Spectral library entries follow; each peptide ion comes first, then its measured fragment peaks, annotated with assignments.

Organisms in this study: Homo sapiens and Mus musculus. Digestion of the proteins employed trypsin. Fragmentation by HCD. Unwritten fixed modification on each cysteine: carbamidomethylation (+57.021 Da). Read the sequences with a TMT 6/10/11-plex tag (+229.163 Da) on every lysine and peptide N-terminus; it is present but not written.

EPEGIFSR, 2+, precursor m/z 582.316
110.07 <15>
112.09 <4> imm R-NH3
120.08 <20> imm F
156.08 <23>
158.09 <14> y1-NH3
173.15 <5>
175.12 <51> y1
176.16 <5>
188.16 <4>
210.09 <5>
225.10 <11>
227.10 <5> internal PE
230.17 <67> whole tag
235.11 <5> internal FS
245.12 <20> y2-NH3
248.18 <7>
262.15 <6> y2
284.12 <12> internal PEG
317.20 <5>
331.22 <50> a1
359.21 <78> b1
369.21 <10>
373.26 <5>
377.24 <6>
388.24 <16>
392.19 <14> y3-NH3
397.21 <9> internal PEGI
409.22 <5> y3
516.28 <4>
544.28 <5> internal PEGIF
550.37 <4>
557.31 <5> a3
559.32 <8>
561.31 <4> y5-H2O
573.31 <21> p-H2O^2+
579.32 <36> y5
585.31 <16> b3
604.36 <6>
605.35 <5>
632.36 <25>
642.33 <44> b4
662.37 <4>
708.37 <6> y6
717.45 <7>
727.42 <18> a5
745.44 <10>
755.41 <42> b5
763.41 <4>
787.42 <11>
788.40 <11>
791.41 <18>
805.42 <100> y7
874.48 <19> a6
890.48 <8>
902.48 <14> b6
934.47 <11>
943.50 <12>
988.48 <6>
989.50 <11> b7
991.49 <5>
1005.50 <27>
1006.51 <57>
1008.52 <32>
1009.51 <41>
Estimated confidence: firm

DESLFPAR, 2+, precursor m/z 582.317
110.07 <25>
112.09 <4> imm R-NH3
112.11 <4>
115.09 <5>
116.07 <5>
118.85 <5>
120.08 <26> imm F
136.07 <11>
141.10 <8> internal PA-CO
158.09 <6> y1-NH3
167.37 <5>
169.10 <12> internal PA
173.15 <7>
175.12 <82> y1
176.16 <8>
183.11 <6>
186.12 <7>
188.16 <8>
217.44 <5>
221.36 <6>
229.13 <10> y2-NH3
230.11 <7>
230.17 <100> whole tag
237.92 <6>
245.74 <6>
248.18 <73>
273.21 <9>
326.18 <54> y3-NH3
329.23 <16>
343.20 <23> y3
343.25 <10>
345.19 <24> b1
376.27 <45>
442.32 <15>
446.25 <8> a2
474.24 <19> b2
489.36 <15>
490.27 <9> y4
550.36 <41>
561.27 <41> b3
562.83 <10>
573.31 <11>
646.35 <28> a4
655.86 <9>
656.34 <9> b4-H2O
674.35 <64> b4
690.39 <28> y6
793.42 <19> a5
794.44 <8>
819.43 <42> y7
821.41 <70> b5
934.46 <16>
989.48 <16>
990.50 <9>
1005.49 <16>
1006.49 <38>
1009.50 <37>
Estimated confidence: firm

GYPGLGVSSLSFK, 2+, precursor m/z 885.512
151.09 <7>
155.85 <6>
158.09 <6>
175.12 <16>
188.16 <8>
198.08 <8>
206.29 <7>
230.17 <100> whole tag
287.19 <43> b1
303.18 <78>
325.19 <11> internal PGLG
376.27 <50> y1
377.28 <7>
422.26 <58> a2
425.50 <7>
444.30 <11>
450.25 <66> b2
459.24 <16>
523.34 <18> y2
604.33 <24> b4
610.38 <33> y3
661.38 <9>
689.41 <12>
723.45 <12> y4
774.44 <10> b6
775.44 <11>
810.50 <8> y5
852.96 <45>
854.02 <16>
877.00 <12> p-NH3^2+
897.52 <19> y6
961.54 <12>
964.46 <9>
1047.56 <11> b9
1053.61 <10> y8
1054.61 <20>
1107.54 <12>
1161.67 <11>
1320.80 <10>
1321.77 <54>
1612.87 <16>
1613.90 <26>
Estimated confidence: firm

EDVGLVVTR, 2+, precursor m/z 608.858
110.07 <7>
112.09 <5> imm R-NH3
116.07 <5>
120.08 <19>
136.08 <45>
144.08 <6>
158.09 <17> y1-NH3
175.12 <100> y1
185.09 <6>
188.16 <9>
201.12 <8> internal VT
213.09 <11>
230.17 <73> whole tag
233.09 <5>
248.18 <16>
259.14 <29> y2-NH3
270.18 <8> internal VGL
273.21 <7>
276.17 <12> y2
300.12 <8>
312.18 <59>
331.22 <15> a1
345.20 <28>
358.21 <13> y3-NH3
359.21 <21> b1
375.24 <7> y3
376.28 <21>
402.25 <5>
421.75 <5>
430.28 <5>
458.28 <22>
463.31 <6>
474.24 <74> b2
505.32 <14>
514.24 <6>
544.33 <9>
545.32 <8>
572.33 <46>
586.85 <11>
587.36 <7>
599.85 <19> p-H2O^2+
604.38 <6>
630.33 <53> b4
644.41 <21> y6
654.29 <8>
681.34 <7>
701.44 <25>
715.42 <21>
736.39 <5>
741.33 <8>
743.43 <84>
788.47 <7>
804.41 <7>
814.49 <7> a6
842.48 <74> b6
858.51 <29> y8
941.55 <21> b7
987.55 <18>
1041.56 <8>
1042.58 <11>
1044.57 <8>
1058.58 <37>
1059.58 <62>
1062.59 <57>
Estimated confidence: firm